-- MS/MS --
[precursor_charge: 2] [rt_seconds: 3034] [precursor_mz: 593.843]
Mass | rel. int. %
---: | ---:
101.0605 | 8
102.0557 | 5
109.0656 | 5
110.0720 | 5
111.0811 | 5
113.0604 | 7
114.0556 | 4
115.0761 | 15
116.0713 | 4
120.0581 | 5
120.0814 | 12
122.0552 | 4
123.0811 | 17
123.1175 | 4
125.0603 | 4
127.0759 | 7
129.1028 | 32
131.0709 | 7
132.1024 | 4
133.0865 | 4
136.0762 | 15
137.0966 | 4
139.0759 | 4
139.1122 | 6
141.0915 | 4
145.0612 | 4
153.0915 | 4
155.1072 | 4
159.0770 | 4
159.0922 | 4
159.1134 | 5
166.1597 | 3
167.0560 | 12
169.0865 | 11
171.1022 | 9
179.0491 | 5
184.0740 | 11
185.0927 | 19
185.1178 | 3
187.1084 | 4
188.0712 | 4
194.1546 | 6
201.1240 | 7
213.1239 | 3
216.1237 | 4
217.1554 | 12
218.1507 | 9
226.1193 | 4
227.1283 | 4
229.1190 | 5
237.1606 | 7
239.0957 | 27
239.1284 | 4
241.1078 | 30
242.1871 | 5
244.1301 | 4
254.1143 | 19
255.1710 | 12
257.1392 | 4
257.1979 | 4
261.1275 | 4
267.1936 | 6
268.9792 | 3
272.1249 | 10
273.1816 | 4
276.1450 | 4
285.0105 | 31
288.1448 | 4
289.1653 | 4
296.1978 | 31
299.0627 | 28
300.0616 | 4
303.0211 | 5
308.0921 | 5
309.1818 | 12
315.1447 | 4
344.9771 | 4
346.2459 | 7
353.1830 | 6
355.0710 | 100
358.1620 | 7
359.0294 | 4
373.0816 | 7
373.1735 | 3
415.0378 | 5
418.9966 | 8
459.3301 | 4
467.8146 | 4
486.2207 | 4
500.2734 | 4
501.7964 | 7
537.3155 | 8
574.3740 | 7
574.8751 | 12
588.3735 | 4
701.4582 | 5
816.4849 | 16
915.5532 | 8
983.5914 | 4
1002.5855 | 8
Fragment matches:
b3-H2O	254.1143
b2	185.0927
y7	816.4849
b3	272.1249
y2	218.1507
y9	1002.5855
y10(2+)	537.3155
y8	915.5532
y2-NH3	201.1240
y3	346.2459
y9(2+)	501.7964
b4-H2O	353.1830
immonium E	102.0557
y6	701.4582
a3	244.1301
y4	459.3301
b1	114.0556
y5	588.3735
b5	486.2207
Top candidate: [Acetyl]-AASVDLELKKA
P(correct): 99%
PTMs: acetylation on the N-terminus | Calculated mass: 1185.6605 Da | Matched intensity: 18% | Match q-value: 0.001 | Protein: Prefoldin subunit 1 (Pfdn1, Q9CWM4) | Position in protein: 2-12 | Organism: Mus musculus | Order taken from the database: K10-A11

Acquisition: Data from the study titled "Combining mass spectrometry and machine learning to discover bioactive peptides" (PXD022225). Material from Mus musculus was analysed. Recorded for this sample: material: brain; strain: C57BL/KS; genotype: Lepr db/+; health: lean control; time: age 15 weeks. The peptides went into the measurement without being digested by a protease. Peptides were fragmented with HCD.